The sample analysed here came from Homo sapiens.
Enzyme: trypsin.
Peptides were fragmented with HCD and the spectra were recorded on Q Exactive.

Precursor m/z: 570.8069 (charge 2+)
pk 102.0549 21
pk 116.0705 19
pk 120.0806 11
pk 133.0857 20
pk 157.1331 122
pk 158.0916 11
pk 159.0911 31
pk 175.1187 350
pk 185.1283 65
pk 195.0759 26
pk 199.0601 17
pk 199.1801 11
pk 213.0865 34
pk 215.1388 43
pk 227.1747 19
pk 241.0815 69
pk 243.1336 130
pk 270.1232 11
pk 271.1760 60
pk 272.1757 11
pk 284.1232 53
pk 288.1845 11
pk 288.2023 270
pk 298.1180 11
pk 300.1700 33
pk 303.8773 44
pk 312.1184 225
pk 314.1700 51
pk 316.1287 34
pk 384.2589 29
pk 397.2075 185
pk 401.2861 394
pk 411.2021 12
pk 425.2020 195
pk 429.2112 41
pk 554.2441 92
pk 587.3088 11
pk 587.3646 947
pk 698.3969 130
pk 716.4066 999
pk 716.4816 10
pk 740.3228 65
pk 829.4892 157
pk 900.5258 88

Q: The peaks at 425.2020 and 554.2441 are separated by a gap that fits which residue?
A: The distance between the peaks is 129.0421, which fits the residue mass of glutamate (E), 129.0426.

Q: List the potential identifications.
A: [Gln->pyro-Glu]-QEALEWLIR
Match probability: 99%

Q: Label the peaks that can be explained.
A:
y1 175.1187
y2 288.2023
y3 401.2861
y4 587.3646
y5 716.4066
y6 829.4892
y7 900.5258
b2 241.0815
b3 312.1184
b4 425.2020
b5 554.2441
b6 740.3228
y1-NH3 158.0916
y2-NH3 271.1760
y3-NH3 384.2589
y5-H2O 698.3969
a2 213.0865
a3 284.1232
a4 397.2075
int(AL-CO) 157.1331
int(AL) 185.1283
int(LI-CO) 199.1801
int(LE-CO) 215.1388
int(LI) 227.1747
int(LE) 243.1336
int(WL-CO) 272.1757
int(EW-H2O) 298.1180
int(WL) 300.1700
int(EAL) 314.1700
int(EW) 316.1287
int(LEW-H2O) 411.2021
int(LEW) 429.2112
immonium E 102.0549
immonium W 159.0911